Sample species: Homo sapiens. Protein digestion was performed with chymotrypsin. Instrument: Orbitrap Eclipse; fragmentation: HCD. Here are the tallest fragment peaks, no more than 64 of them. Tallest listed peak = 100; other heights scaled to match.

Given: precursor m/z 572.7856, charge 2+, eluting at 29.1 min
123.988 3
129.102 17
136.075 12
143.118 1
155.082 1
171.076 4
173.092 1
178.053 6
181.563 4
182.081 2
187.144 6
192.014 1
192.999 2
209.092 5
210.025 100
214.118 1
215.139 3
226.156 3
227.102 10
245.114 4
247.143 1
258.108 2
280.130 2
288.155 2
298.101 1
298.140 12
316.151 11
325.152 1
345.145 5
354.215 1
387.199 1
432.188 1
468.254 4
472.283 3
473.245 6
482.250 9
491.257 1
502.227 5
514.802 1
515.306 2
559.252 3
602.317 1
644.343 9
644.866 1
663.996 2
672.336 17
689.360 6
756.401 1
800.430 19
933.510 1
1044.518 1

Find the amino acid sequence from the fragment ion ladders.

Given a precursor m/z of 572.7856 and a charge of 2+, the neutral mass equals 1143.557 Da.

y ions in order from the C-terminus, measured from water plus a proton (19.018):
y1 182.081: +163.063 = Y
y2 345.145: +163.064 = Y
y3 473.245: +128.100 = K
Spacing between the final y ion and MH+: 671.32 = a gap (residues unknown)

Starting from a proton (1.007), the b series reads from the N-terminus:
b ion 387.199: +386.192 = a gap (residues unknown)
b ion 502.227: +115.028 = D
b ion 559.252: +57.025 = G
b ion 672.336: +113.084 = L/I
b ion 800.430: +128.094 = K
End of the b ladder to MH+ - H2O: 326.12 = a mass that would fit Y + Y

Sequence with mass gaps: [386.192 Da]DGLKYY. L is written for L/I.

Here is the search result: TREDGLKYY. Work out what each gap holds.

386.192 = TRE (calculated 386.191)
The peptide's calculated mass is 1143.556 Da.

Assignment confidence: near certain, 99%
Fragment assignments: 136.075 -> imm Y | 182.081 -> y1+ | 280.130 -> b5++ | 345.145 -> y2+ | 387.199 -> b3+ | 473.245 -> y3+ | 482.250 -> b8++ | 502.227 -> b4+ | 559.252 -> b5+ | 644.343 -> a6+ | 672.336 -> b6+ | 800.430 -> b7+